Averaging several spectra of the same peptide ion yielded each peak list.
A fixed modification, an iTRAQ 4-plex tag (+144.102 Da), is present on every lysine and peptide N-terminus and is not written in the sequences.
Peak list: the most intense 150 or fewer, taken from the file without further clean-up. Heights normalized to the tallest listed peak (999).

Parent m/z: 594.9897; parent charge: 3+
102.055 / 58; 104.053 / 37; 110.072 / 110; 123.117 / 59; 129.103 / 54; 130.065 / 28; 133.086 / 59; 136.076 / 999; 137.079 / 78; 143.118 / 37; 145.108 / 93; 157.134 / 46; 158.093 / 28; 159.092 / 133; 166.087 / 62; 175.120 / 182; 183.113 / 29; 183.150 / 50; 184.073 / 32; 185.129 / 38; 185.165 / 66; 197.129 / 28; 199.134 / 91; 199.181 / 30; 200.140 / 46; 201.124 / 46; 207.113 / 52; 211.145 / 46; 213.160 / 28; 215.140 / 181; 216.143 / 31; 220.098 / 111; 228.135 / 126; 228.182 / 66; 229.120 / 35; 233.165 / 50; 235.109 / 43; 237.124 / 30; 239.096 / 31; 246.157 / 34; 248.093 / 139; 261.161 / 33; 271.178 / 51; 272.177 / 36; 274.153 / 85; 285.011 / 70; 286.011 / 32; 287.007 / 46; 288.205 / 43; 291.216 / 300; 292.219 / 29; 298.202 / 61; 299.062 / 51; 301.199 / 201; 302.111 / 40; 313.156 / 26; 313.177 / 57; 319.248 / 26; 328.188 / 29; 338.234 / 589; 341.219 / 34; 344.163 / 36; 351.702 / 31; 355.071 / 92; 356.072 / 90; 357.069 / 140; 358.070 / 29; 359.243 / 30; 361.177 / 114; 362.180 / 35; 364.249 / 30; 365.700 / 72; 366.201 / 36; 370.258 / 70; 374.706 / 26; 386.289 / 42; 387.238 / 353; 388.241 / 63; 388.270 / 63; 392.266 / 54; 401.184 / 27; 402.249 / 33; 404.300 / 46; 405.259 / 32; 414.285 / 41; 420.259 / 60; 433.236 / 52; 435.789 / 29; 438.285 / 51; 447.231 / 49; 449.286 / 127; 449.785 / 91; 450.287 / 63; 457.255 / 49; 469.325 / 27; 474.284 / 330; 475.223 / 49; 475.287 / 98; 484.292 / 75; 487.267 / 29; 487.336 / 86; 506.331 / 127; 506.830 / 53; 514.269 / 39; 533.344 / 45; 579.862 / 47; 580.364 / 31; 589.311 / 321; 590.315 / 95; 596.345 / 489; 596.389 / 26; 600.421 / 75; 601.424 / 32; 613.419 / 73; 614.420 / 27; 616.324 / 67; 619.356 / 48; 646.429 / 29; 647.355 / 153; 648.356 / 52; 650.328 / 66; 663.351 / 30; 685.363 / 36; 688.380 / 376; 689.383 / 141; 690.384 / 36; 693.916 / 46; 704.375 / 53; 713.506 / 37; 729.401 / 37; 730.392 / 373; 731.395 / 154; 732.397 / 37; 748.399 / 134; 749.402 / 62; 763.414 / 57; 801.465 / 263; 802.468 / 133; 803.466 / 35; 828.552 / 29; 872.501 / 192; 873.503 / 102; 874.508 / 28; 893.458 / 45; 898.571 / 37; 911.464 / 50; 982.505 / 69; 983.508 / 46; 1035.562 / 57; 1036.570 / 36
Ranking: {"ELPYTYALVDWIR": 0.99}
Elemental formula: C83[13C]3H127N18[15N]O22 | Backbone bonds with an ion: 12 of 12 | Order taken from the database: none
Ion assignments: 102.055 is E immonium, 136.076 is Y immonium, 137.079 is Y immonium isotope, 145.108 is whole tag, 157.134 is internal-AL-CO, 158.093 is y1-NH3, 159.092 is W immonium, 175.120 is y1, 183.150 is internal-LP-CO, 185.129 is internal-AL, 185.165 is internal-LV-CO, 207.113 is internal-YA-CO, 211.145 is internal-LP, 213.160 is internal-LV, 235.109 is internal-YA, 246.157 is a1, 271.178 is y2-NH3, 274.153 is b1, 288.205 is y2, 302.111 is internal-DW, 328.188 is internal-LVD, 359.243 is a2, 387.238 is b2, 388.241 is b2 isotope, 401.184 is internal-VDW, 457.255 is y3-NH3, 474.284 is y3, 475.287 is y3 isotope, 484.292 is b3, 514.269 is internal-LVDW, 589.311 is y4, 590.315 is y4 isotope, 619.356 is a4, 647.355 is b4, 648.356 is b4 isotope, 688.380 is y5, 689.383 is y5 isotope, 690.384 is y5 2nd isotope, 730.392 is b5-H2O, 731.395 is b5-H2O isotope, 732.397 is b5-H2O 2nd isotope, 748.399 is b5, 749.402 is b5 isotope, 801.465 is y6, 802.468 is y6 isotope, 803.466 is y6 2nd isotope, 872.501 is y7, 873.503 is y7 isotope, 874.508 is y7 2nd isotope, 893.458 is b6-H2O, 911.464 is b6, 982.505 is b7, 983.508 is b7 isotope, 1035.562 is y8, 1036.570 is y8 isotope

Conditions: In terms of species, the sample is from Plasmodium falciparum. The fragments were produced by HCD.